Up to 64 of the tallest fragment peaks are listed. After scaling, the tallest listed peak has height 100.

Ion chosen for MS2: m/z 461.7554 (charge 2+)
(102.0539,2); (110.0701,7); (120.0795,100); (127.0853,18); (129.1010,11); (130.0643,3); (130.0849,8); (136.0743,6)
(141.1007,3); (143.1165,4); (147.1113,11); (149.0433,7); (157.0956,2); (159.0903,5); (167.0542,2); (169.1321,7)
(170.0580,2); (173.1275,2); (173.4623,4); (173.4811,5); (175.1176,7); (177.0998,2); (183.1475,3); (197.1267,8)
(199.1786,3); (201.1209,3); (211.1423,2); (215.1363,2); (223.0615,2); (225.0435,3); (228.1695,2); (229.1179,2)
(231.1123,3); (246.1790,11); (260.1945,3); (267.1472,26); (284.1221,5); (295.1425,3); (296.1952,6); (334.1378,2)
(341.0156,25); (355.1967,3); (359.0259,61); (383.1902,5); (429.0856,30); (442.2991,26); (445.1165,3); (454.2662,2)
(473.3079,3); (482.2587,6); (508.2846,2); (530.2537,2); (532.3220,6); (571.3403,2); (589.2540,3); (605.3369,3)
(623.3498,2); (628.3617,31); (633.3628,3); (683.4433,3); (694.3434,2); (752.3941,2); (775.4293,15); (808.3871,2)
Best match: FFGEPVVK - confident
Calculated mass: 921.4960 Da
Matched intensity: 51%
Cleavages seen: 6 of 7
Protein match: Saccharopine dehydrogenase-like oxidoreductase (ROHU_020140, A0A498N3L1)
Residues: 107-114
Species: Labeo rohita
Precursor neutral mass: 921.496 Da
Order not fixed by the main ion series: P5-V6
Annotated peaks: 147.1113 [y1 +K]; 246.1790 [y2 +V]; 442.2991 [y4 +PV]; 571.3403 [y5 +E]; 628.3617 [y6 +G]; 775.4293 [y7 +F]; 295.1425 [b2 +FF]; 129.1010 [y1-18]; 130.0849 [y1-17]; 228.1695 [y2-18]; 267.1472 [a2]; 169.1321 [int. PV-28]; 197.1267 [int. PV]; 284.1221 [int. GEP]; 296.1952 [int. PVV]; 334.1378 [int. FGE]; 383.1902 [int. GEPV]; 102.0539 [immonium E]; 120.0795 [immonium F]

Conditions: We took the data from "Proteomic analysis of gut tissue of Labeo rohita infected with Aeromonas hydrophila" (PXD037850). The sample was sourced from Labeo rohita. Sample conditions: material: intestine tissue; treatment: vehicle (PBS injection); time: 48 hours post infection. The digesting enzyme was trypsin. The measurements used Orbitrap Fusion as the mass spectrometer and HCD for fragmentation.